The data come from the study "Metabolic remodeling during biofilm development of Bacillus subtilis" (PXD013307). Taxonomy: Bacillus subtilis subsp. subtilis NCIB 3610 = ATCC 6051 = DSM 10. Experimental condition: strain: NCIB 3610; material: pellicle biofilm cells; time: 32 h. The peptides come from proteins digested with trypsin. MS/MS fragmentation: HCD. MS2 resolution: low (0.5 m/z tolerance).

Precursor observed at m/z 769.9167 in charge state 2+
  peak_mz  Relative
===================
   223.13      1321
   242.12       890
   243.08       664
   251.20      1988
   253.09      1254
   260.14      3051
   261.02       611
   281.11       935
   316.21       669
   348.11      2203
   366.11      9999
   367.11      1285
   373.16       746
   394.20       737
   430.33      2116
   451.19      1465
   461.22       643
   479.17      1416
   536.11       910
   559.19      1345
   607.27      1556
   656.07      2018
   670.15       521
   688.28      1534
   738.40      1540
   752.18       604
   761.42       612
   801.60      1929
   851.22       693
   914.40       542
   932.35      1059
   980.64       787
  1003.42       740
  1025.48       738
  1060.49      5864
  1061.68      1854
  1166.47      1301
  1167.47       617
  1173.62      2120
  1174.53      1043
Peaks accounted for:
* 260.14 = y2
* 373.16 = y3
* 430.33 = y4
* 559.19 = y5
* 688.28 = y6
* 932.35 = y8
* 1003.42 = y9
* 1060.49 = y10
* 1173.62 = y11
* 656.07 = y12^2
* 366.11 = b3
* 479.17 = b4
* 536.11 = b5
* 607.27 = b6
* 738.40 = b7
* 1166.47 = b11
* 242.12 = y2-H2O
* 914.40 = y8-H2O
* 348.11 = b3-H2O
* 461.22 = b4-H2O
* 451.19 = a4
* 367.11 = b3+i
* 1061.68 = y10+i
* 1167.47 = b11+i
* 1174.53 = y11+i
Potential peptides:
1) LDHLGAMLEEGILK - 99%
Mods: none
Molecular formula: C68H115N17O21S
Mass error: +0.9 ppm
Cleavages seen: 11 of 13
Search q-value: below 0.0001
Protein match: Glutamate-1-semialdehyde 2,1-aminomutase 2 (gsaB, P71084)
Residues: 326-339
Protein's organism: Bacillus subtilis